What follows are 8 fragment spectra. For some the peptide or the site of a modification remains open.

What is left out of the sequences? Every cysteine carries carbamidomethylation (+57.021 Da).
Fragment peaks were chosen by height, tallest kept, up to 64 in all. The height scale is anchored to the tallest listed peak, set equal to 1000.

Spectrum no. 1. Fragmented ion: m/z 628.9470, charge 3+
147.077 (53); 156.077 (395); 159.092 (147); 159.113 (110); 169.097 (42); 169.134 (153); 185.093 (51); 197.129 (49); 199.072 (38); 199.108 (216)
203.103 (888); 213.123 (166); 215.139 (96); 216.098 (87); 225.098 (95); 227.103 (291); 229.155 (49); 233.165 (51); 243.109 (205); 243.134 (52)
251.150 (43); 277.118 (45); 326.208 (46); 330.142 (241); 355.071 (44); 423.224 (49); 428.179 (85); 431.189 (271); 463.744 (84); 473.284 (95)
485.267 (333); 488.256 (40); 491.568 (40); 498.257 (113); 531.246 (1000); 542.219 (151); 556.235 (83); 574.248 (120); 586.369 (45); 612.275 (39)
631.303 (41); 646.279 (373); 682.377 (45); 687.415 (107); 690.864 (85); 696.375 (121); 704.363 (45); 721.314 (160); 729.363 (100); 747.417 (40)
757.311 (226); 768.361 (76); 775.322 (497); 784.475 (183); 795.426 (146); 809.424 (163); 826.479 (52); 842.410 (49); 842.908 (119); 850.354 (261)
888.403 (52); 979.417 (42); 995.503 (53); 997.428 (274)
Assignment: DNSKEFEFIESQTSSH - 99%
Mods: none | Calculated monoisotopic mass: 1883.8174 Da | Neutral mass: 1883.819 Da
Ions assigned: 156.077: y(1) | 243.109: y(2) | 330.142: y(3) | 431.189: y(4) | 216.098: y(4)^2 | 646.279: y(6) | 775.322: y(7) | 888.403: y(8) | 574.248: b(5) | 721.314: b(6) | 850.354: b(7) | 997.428: b(8) | 225.098: y(2)-H2O | 542.219: y(5)-NH3 | 757.311: y(7)-H2O | 428.179: b(4)-NH3 | 556.235: b(5)-H2O | 979.417: b(8)-H2O

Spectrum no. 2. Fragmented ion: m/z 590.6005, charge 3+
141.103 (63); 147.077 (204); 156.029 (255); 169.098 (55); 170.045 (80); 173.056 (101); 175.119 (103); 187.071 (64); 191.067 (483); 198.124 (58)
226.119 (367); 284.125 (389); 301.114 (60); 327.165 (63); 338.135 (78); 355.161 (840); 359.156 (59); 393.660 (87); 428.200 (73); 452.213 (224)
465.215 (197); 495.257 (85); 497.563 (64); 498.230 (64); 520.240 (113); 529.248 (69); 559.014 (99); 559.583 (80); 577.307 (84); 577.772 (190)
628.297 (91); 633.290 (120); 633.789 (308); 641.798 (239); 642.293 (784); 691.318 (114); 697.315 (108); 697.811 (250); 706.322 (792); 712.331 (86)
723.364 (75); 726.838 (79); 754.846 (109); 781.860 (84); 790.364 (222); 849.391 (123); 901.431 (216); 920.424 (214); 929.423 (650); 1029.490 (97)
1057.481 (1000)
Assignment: QANRYSEAHPQEPADG - 99%
Mods: none | Calculated monoisotopic mass: 1768.7765 Da | Neutral mass: 1768.780 Da
Ions assigned: 191.067: y(2) | 359.156: y(4) | 849.391: b(7) | 920.424: b(8) | 1057.481: b(9) | 529.248: b(9)^2 | 577.772: b(10)^2 | 641.798: b(11)^2 | 706.322: b(12)^2 | 754.846: b(13)^2 | 790.364: b(14)^2 | 173.056: y(2)-H2O | 520.240: b(9)-H2O^2 | 633.290: b(11)-NH3^2 | 697.315: b(12)-H2O^2 | 697.811: b(12)-NH3^2 | 781.860: b(14)-NH3^2 | 1029.490: a(9) | 141.103: internal PA-CO | 169.098: internal PA | 187.071: internal AD | 198.124: internal PQ-CO | 226.119: internal PQ | 284.125: internal PAD | 355.161: internal PQE | 452.213: internal PQEP

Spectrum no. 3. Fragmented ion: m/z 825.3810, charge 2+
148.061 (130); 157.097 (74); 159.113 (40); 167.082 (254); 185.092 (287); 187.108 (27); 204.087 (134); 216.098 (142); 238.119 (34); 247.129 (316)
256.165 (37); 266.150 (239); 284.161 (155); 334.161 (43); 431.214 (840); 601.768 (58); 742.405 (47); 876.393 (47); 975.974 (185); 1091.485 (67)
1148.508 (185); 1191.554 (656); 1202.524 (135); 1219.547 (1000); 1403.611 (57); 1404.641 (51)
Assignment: TNNQDFRGSAGAPSVE - 99%
Mods: none | Calculated monoisotopic mass: 1648.7441 Da | Neutral mass: 1648.747 Da
Ions assigned: 148.061: y(1) | 247.129: y(2) | 334.161: y(3) | 431.214: y(4) | 216.098: b(2) | 876.393: b(7) | 1091.485: b(10) | 1148.508: b(11) | 1219.547: b(12) | 1202.524: b(12)-NH3 | 601.768: b(12)-NH3^2 | 1191.554: a(12) | 157.097: internal PS-CO | 159.113: internal SV-CO | 167.082: internal PS-H2O | 185.092: internal PS | 187.108: internal SV | 266.150: internal PSV-H2O | 284.161: internal PSV

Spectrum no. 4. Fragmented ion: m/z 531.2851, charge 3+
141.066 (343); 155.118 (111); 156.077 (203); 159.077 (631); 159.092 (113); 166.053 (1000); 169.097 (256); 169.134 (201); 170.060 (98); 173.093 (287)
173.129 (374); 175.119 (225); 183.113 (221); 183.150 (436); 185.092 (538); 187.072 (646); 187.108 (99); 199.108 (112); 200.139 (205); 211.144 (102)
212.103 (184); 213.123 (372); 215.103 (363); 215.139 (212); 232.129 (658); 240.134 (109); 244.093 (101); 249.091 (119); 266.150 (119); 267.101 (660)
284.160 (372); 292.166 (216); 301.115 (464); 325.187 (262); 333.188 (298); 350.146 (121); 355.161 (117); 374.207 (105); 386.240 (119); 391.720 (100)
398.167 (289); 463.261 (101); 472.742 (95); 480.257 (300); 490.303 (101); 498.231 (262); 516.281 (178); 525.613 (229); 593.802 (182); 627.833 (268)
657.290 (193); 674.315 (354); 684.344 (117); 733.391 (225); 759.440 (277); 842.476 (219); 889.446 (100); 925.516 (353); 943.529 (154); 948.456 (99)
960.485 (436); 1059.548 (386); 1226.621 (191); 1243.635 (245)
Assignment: GENPIYKSAVTTVVN - 99%
Mods: none | Calculated monoisotopic mass: 1590.8253 Da | Neutral mass: 1590.833 Da
Ions assigned: 232.129: y(2) | 187.072: b(2) | 301.115: b(3) | 398.167: b(4) | 674.315: b(6) | 889.446: b(8) | 960.485: b(9) | 1059.548: b(10) | 215.103: y(2)-NH3 | 657.290: b(6)-NH3 | 1243.635: b(12)-H2O | 159.077: a(2) | 525.613: parent-NH3^3 | 325.187: internal NPI | 374.207: internal PIY | 386.240: internal KSAV

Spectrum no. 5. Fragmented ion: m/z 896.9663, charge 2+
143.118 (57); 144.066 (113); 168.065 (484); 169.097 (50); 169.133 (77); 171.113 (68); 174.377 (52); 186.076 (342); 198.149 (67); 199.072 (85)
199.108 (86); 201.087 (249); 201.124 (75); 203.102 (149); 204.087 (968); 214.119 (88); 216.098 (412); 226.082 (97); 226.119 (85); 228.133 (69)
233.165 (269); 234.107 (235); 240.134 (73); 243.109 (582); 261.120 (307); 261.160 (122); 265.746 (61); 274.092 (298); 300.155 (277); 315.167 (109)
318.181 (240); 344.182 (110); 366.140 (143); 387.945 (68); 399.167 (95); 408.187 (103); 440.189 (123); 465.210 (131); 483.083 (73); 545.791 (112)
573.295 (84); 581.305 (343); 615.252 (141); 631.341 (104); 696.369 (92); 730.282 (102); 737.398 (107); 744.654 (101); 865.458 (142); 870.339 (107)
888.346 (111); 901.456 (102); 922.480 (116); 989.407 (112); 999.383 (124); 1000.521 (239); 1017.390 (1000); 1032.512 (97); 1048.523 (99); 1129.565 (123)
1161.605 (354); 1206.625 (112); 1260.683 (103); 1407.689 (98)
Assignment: IFGYKQQGPAAVEAVNT - 99%
Mods: none | Calculated monoisotopic mass: 1791.9155 Da | Neutral mass: 1791.918 Da
Ions assigned: 234.107: y(2) | 261.160: b(2) | 318.181: b(3) | 737.398: b(6) | 865.458: b(7) | 922.480: b(8) | 545.791: b(10)^2 | 1161.605: b(11) | 581.305: b(11)^2 | 1260.683: b(12) | 216.098: y(2)-H2O | 315.167: y(3)-H2O | 233.165: a(2) | 226.119: internal GPA | 240.134: internal PAA | 300.155: internal AVE

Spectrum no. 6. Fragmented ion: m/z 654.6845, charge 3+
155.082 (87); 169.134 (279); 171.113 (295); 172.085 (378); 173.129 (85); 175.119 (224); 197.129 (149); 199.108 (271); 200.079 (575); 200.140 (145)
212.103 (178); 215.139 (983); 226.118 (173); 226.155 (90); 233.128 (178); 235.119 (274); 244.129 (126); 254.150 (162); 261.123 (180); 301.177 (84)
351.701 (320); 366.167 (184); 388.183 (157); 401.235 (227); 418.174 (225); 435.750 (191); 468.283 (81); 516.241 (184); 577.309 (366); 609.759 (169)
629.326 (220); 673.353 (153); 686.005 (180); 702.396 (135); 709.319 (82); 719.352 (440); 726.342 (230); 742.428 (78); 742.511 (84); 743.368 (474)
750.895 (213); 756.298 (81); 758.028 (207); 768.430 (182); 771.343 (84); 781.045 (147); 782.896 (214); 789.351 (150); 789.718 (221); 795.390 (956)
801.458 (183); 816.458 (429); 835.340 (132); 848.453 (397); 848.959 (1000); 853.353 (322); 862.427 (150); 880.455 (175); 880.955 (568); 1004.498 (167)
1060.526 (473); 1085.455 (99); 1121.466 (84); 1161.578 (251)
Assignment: TPGVLPHVTPTASKSTPNAS - 90%
Mods: none | Calculated monoisotopic mass: 1961.0218 Da | Neutral mass: 1961.032 Da
Ions assigned: 388.183: y(4) | 862.427: y(9) | 1060.526: y(11) | 1161.578: y(12) | 199.108: b(2) | 468.283: b(5) | 702.396: b(7) | 351.701: b(7)^2 | 801.458: b(8) | 401.235: b(8)^2 | 171.113: a(2)

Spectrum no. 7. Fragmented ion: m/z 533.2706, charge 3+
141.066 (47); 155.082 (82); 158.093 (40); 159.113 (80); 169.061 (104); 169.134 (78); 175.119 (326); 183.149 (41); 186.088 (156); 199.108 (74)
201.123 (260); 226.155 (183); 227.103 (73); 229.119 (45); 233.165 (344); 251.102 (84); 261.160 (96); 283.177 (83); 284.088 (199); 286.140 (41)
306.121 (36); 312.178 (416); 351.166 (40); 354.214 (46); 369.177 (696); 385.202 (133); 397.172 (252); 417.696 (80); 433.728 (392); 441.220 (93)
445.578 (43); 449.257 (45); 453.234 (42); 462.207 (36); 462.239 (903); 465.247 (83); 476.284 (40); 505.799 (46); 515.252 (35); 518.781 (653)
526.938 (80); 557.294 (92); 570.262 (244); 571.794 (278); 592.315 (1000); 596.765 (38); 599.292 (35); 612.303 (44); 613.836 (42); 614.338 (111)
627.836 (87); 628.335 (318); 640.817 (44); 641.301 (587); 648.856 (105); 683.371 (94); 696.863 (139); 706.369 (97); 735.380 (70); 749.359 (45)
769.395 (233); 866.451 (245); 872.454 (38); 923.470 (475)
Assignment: EGDLFIGPKAEEHR - 50%; alternatively EGDIFIGPKAEEHR - 50%
Neutral mass: 1596.790 Da
Ions assigned (first sequence): 175.119: y(1) | 312.178: y(2) | 441.220: y(3) | 570.262: y(4) | 641.301: y(5) | 769.395: y(6) | 385.202: y(6)^2 | 866.451: y(7) | 433.728: y(7)^2 | 923.470: y(8) | 462.239: y(8)^2 | 518.781: y(9)^2 | 592.315: y(10)^2 | 648.856: y(11)^2 | 706.369: y(12)^2 | 158.093: y(1)-NH3 | 453.234: y(8)-H2O^2 | 169.061: b(2)-H2O | 284.088: b(3)-H2O | 397.172: b(4)-H2O | 155.082: internal GP | 201.123: internal DL-CO | 226.155: internal PK | 229.119: internal DL | 233.165: internal LF-CO | 261.160: internal LF | 283.177: internal GPK | 286.140: internal GDL | 354.214: internal GPKA

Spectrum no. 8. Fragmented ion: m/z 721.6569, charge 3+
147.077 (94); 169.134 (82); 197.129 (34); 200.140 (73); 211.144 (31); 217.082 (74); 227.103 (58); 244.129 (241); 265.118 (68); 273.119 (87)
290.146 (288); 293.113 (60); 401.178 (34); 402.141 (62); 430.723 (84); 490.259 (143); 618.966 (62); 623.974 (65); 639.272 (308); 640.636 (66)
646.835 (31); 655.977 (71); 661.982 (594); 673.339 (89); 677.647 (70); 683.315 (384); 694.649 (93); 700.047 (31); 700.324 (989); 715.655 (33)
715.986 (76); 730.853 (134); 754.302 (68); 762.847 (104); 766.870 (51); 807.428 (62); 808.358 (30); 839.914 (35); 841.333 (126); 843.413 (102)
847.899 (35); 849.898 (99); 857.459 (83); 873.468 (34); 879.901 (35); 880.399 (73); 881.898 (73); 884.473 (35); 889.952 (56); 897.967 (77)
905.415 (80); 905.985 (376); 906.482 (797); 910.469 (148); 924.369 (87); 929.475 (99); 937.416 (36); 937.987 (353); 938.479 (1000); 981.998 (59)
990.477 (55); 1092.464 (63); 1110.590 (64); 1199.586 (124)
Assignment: DERFGVRFPAM(+15.99)SDAYDRD - 90%
Mods: oxidation on M11 | Calculated monoisotopic mass: 2161.9487 Da | Neutral mass: 2161.949 Da
Ions assigned: 290.146: y(2) | 639.272: y(5) | 754.302: y(6) | 841.333: y(7) | 808.358: y(14)^2 | 881.898: y(15)^2 | 683.315: y(17)^3 | 401.178: b(3) | 430.723: b(7)^2 | 762.847: b(13)^2 | 879.901: b(15)^2 | 937.416: b(16)^2 | 273.119: y(2)-NH3 | 924.369: y(8)-CH4SO | 1092.464: y(10)-CH4SO | 849.898: y(15)-CH4SO^2 | 843.413: b(7)-NH3 | 990.477: b(8)-NH3 | 217.082: a(2) | 700.324: parent-CH4SO^3 | 715.655: parent-H2O^3 | 715.986: parent-NH3^3 | 880.399: b(15)^2 13C

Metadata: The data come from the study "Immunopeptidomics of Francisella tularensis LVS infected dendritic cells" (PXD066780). Enzyme: none (no digestion step). Spectra from Q Exactive.